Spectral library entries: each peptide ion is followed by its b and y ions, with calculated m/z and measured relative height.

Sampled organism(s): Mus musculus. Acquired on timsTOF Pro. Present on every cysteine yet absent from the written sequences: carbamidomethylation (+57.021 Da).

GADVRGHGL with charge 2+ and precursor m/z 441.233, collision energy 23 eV
499.262	80	b5
539.305	44	y5
556.284	54	b6
638.373	40	y6
693.343	100	b7
750.364	100	b8
753.400	57	y7
824.437	54	y8

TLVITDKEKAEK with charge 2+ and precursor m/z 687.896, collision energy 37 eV
314.207	100	b3
347.193	40	y3
427.292	37	b4
475.287	38	y4
528.339	45	b5
604.330	18	y5
643.366	25	b6
732.425	20	y6
847.452	40	y7
900.504	91	b8
948.500	93	y8
1028.599	44	b9
1061.584	49	y9
1099.636	30	b10

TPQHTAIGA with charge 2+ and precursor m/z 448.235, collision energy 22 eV
331.198	14	y4
464.225	24	b4
565.273	31	b5
569.304	18	y6
636.310	100	b6
697.363	17	y7
749.394	74	b7
794.416	12	y8
806.416	22	b8

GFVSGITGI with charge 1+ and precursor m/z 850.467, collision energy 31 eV
391.198	47	b4
403.255	33	y4
448.219	46	b5
460.277	40	y5
547.309	51	y6
561.303	94	b6
646.377	34	y7
662.351	100	b7
719.372	49	b8

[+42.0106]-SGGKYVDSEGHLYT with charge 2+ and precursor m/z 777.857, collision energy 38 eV
372.188	63	b4
396.213	25	y3
533.272	57	y4
535.251	48	b5
590.293	86	y5
634.320	67	b6
719.336	70	y6
749.346	67	b7
806.368	79	y7
836.378	48	b8
921.395	100	y8
965.421	40	b9
1020.463	47	y9
1022.443	65	b10

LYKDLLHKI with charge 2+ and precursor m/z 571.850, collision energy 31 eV
397.256	87	y3
405.250	36	b3
510.340	67	y4
520.277	46	b4
623.424	14	y5
633.361	33	b5
738.451	100	y6
746.445	43	b6
866.546	70	y7
883.504	73	b7

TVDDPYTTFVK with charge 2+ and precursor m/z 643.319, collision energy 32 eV
316.150	65	b3
393.250	31	y3
431.177	39	b4
494.297	37	y4
595.345	32	y5
691.293	27	b6
758.408	36	y6
855.461	100	y7
970.488	24	y8
1085.515	88	y9

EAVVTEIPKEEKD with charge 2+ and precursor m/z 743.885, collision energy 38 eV
300.155	60	b3
391.182	37	y3
399.224	55	b4
500.271	38	b5
520.225	70	y4
629.314	55	b6
648.320	25	y5
742.398	59	b7
745.373	100	y6
839.451	6	b8
858.457	59	y7
987.499	52	y8
1088.547	59	y9
1096.589	38	b10